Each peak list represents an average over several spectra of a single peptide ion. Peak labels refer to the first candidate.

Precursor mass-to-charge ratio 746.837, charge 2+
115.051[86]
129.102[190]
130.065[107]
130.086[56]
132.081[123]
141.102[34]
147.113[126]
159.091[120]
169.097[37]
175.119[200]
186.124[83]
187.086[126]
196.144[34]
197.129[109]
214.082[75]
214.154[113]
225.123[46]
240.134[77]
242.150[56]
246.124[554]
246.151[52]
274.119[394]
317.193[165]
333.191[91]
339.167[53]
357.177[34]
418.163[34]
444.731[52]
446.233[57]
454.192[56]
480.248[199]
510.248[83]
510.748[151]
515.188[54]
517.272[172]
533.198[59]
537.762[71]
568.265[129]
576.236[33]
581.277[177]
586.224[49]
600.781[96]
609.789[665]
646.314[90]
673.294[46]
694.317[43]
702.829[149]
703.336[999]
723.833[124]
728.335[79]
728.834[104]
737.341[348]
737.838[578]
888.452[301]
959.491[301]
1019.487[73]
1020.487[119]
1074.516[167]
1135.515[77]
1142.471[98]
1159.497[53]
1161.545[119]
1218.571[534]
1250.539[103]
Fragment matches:
ion	m/z
y1	175.12
y3	317.19
y4	446.23
y5	517.27
y6	646.31
y7	703.34
b2	274.12
b5	533.20
y13-H2O(2+)	694.32
b5-H2O	515.19
b6-H2O	586.22
a2	246.12
imm W	159.09
Interpretation: SWGSDAK(+58.01)GEAEAAR (confidence 0.99)
Modifications: carboxymethylation on K7
Calculated mass: 1491.6590 Da
Bonds covered: 8 of 13
From protein: Uncharacterized protein YgaM (ygaM, P0ADQ7)
Protein positions: 34-47
Protein's organism: Escherichia coli
Residues the ladder does not order: S1-W2, G3-D5, A6-K7

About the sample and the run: Species of origin: Escherichia coli. Ions fragmented via HCD.